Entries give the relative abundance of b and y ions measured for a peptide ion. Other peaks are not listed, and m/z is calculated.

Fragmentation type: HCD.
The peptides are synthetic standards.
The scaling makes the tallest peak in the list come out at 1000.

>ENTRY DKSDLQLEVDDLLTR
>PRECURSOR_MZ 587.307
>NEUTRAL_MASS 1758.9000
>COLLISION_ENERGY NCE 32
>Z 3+
175.1190=110 <y1>
244.1292=60 <b2>
276.1666=220 <y2>
280.1397=10 <b5++>
331.1612=20 <b3>
344.1690=120 <b6++>
389.2507=380 <y3>
400.7111=60 <b7++>
416.2322=20 <y7++>
446.1881=150 <b4>
465.2324=30 <b8++>
502.3347=390 <y4>
559.2722=260 <b5>
617.3617=480 <y5>
686.3356=20 <b12++>
687.3308=520 <b6>
715.3803=20 <y12++>
732.3887=1000 <y6>
800.4149=240 <b7>
831.4570=800 <y7>
929.4575=230 <b8>
960.4996=390 <y8>
1028.5259=10 <b9>
1073.5837=160 <y9>
1258.5797=40 <b11>

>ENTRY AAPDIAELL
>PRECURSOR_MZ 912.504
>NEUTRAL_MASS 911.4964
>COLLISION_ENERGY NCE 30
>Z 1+
132.1019=50 <y1>
143.0815=70 <b2>
240.1343=50 <b3>
245.1860=150 <y2>
355.1612=560 <b4>
374.2286=40 <y3>
468.2453=1000 <b5>
539.2824=530 <b6>
668.3250=810 <b7>
770.4294=500 <y7>
781.4091=260 <b8>

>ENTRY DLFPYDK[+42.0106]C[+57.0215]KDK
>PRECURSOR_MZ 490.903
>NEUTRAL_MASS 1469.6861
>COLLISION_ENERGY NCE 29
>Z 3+
147.1128=40 <y1>
229.1183=190 <b2>
262.1397=30 <y2>
390.2347=10 <y3>
499.7342=110 <y7++>
548.2606=1000 <y8++>
550.2654=30 <y4>
621.7948=440 <y9++>
720.3709=50 <y5>
835.3978=130 <y6>
998.4612=130 <y7>
1095.5139=20 <y8>

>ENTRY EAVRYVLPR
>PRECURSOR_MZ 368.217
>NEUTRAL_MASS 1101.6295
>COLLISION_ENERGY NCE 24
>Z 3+
136.5895=40 <y2++>
175.1190=280 <y1>
193.1315=30 <y3++>
272.1717=1000 <y2>
385.2558=960 <y3>
402.2480=450 <y6++>
451.7822=320 <y7++>
484.3242=150 <y4>
487.3007=160 <y8++>
619.3198=10 <b5>
647.3875=90 <y5>
718.3882=20 <b6>

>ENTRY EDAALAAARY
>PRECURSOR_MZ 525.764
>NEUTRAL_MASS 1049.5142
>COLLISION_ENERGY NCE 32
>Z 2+
182.0812=880 <y1>
245.0768=180 <b2>
316.1139=200 <b3>
338.1823=30 <y2>
387.1510=100 <b4>
409.2194=100 <y3>
500.2351=70 <b5>
551.2936=1000 <y5>
664.3777=610 <y6>
735.4148=250 <y7>
806.4519=190 <y8>
921.4789=40 <y9>

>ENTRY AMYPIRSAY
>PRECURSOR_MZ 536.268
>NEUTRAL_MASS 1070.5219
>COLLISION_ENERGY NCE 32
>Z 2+
182.0812=130 <y1>
203.0849=180 <b2>
253.1183=20 <y2>
353.6978=330 <y6++>
366.1482=10 <b3>
435.2294=70 <y7++>
496.2514=60 <y4>
609.3355=120 <y5>
706.3882=1000 <y6>
869.4516=300 <y7>
890.4553=20 <b8>

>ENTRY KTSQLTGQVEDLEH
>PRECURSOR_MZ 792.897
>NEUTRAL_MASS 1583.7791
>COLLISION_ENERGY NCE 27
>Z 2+
156.0768=1000 <y1>
230.1499=70 <b2>
285.1194=250 <y2>
317.1819=20 <b3>
398.2034=180 <y3>
445.2405=20 <b4>
513.2303=150 <y4>
558.3246=140 <b5>
594.2988=80 <b11++>
642.2729=120 <y5>
650.8408=20 <b12++>
659.3723=130 <b6>
715.3621=20 <b13++>
716.3937=40 <b7>
741.3414=110 <y6>
844.4523=90 <b8>
869.4000=30 <y7>
926.4214=240 <y8>
943.5208=100 <b9>
1027.4691=340 <y9>
1072.5634=70 <b10>
1140.5531=130 <y10>
1187.5902=150 <b11>
1268.6117=20 <y11>
1300.6743=90 <b12>
1355.6438=80 <y12>
1429.7169=190 <b13>